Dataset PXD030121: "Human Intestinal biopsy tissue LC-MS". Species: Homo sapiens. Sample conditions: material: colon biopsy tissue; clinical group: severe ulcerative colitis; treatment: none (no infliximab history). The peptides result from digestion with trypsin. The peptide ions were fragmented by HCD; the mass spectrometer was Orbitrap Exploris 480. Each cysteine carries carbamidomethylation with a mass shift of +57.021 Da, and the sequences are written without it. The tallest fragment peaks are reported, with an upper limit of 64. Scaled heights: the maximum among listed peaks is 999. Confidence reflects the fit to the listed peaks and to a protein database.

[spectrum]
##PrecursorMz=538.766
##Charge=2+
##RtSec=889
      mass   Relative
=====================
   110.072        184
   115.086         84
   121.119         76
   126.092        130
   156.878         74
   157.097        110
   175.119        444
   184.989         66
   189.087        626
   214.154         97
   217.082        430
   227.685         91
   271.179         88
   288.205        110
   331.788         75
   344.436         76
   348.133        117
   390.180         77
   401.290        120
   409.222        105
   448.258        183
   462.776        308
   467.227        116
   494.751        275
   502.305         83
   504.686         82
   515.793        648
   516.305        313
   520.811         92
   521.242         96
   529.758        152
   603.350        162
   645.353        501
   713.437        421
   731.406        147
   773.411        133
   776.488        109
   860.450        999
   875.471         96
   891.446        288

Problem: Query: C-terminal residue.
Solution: Arginine, symbol R.

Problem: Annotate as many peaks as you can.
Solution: 175.119: y(1), 288.205: y(2), 401.290: y(3), 516.305: y(4), 645.353: y(5), 773.411: y(6), 860.450: y(7), 217.082: b(2), 271.179: y(2)-NH3, 189.087: a(2), 529.758: prec-H2O++

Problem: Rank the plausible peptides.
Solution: SESQEDIIR
Match confidence: high, 99%

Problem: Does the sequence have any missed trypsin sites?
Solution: No site was missed.